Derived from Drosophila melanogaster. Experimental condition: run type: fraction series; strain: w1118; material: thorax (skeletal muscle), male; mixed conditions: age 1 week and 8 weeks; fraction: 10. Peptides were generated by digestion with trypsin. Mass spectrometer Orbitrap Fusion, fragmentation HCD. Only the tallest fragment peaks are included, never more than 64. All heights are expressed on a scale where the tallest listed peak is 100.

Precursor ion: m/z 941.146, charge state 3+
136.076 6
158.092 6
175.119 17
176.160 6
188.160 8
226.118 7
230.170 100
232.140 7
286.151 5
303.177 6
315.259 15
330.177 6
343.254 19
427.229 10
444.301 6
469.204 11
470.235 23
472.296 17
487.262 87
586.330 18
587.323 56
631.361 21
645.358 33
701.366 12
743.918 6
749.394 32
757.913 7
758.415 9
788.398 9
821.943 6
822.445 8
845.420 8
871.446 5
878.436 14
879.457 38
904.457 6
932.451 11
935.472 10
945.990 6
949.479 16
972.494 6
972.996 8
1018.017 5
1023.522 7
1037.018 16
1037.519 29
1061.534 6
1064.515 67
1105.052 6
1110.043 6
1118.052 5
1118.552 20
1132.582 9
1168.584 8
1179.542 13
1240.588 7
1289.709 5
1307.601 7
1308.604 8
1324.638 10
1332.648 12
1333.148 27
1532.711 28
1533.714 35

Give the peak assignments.
136.076 immonium Y
158.092 y1-NH3
175.119 y1
226.118 PQ internal
230.170 tag ion
232.140 y2
286.151 y3-NH3
303.177 y3
315.259 a1
343.254 b1
444.301 a2
469.204 PQQD internal
470.235 y5-NH3
472.296 b2
487.262 y5
586.330 y6
587.323 b3
645.358 b8^2
701.366 b4
749.394 y7
757.913 b10^2
758.415 b10^2 isotope
788.398 b5
821.943 b11^2
822.445 b11^2 isotope
845.420 b6
878.436 y8
879.457 b12^2
904.457 a7
932.451 b7
935.472 parent-NH3^3
972.494 b13^2
972.996 b13^2 isotope
1037.018 b14^2
1037.519 b14^2 isotope
1064.515 y9
1110.043 b15-NH3^2
1118.052 y18^2
1118.552 b15^2
1179.542 y10
1289.709 b8
1307.601 y11
1308.604 y11 isotope
1532.711 y13
1533.714 y13 isotope

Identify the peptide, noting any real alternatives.
(tmt)-LEDNSGSK(tmt)PQQDWEYVPSAGR
Estimated probability: 0.99